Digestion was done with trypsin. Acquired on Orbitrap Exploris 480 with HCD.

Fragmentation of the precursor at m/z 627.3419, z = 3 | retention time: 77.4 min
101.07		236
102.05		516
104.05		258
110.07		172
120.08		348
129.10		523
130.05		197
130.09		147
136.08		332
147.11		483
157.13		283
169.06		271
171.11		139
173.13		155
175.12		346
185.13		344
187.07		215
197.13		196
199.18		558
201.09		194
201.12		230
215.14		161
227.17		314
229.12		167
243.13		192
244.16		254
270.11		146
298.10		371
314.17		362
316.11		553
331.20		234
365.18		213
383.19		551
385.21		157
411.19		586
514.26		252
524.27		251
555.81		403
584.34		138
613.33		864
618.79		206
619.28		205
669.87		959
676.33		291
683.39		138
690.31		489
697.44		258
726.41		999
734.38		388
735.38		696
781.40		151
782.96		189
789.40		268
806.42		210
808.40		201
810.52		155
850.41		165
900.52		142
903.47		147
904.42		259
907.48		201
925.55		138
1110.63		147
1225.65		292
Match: EGEILIDGQDIAHITKK (99%)
Formula: C82H138N22O28; Precursor mass error: -0.6 ppm; Cleavages seen: 10 of 16
Ions assigned:
101.07,immonium Q
102.05,a1
110.07,immonium H
129.10,y1-H2O
130.09,y1-NH3
147.11,y1
157.13,IA-CO internal
169.06,b2-H2O
185.13,IA internal
187.07,b2
197.13,IT-H2O internal
199.18,IL-CO internal
201.12,ID-CO internal
215.14,IT internal
227.17,IL internal
229.12,ID internal
243.13,EI internal
298.10,b3-H2O
316.11,b3
411.19,b4-H2O
524.27,b5-H2O
555.81,y10++
613.33,y11++
669.87,y12++
697.44,y6
726.41,y13++
782.96,y14++
810.52,y7
925.55,y8
1110.63,y10
1225.65,y11